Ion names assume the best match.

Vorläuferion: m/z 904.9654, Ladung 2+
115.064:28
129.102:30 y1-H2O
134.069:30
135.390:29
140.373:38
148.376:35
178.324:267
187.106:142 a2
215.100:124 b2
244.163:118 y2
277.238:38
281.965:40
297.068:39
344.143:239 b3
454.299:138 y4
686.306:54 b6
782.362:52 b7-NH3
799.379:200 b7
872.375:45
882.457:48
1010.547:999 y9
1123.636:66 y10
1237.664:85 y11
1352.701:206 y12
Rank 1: DVEIDNLPETTQPLPK (prob. 0.99)
Modifications: none
Molecular formula: C79H129N19O29
Mass error: -2.3 ppm
Bond coverage: 8 of 15
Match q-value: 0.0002
Residues the ladder does not order: D1-V2, P8-Q12, P13-L14, P15-K16

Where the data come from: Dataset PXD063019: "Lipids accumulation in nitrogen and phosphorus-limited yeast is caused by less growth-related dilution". The study covers Yarrowia lipolytica and Rhodotorula toruloides. Sample details: strain: IFO0880; material: cells; method: label-free data-dependent acquisition, Orbitrap Fusion Lumos. Digestion protease: trypsin. Fragmentation type: HCD.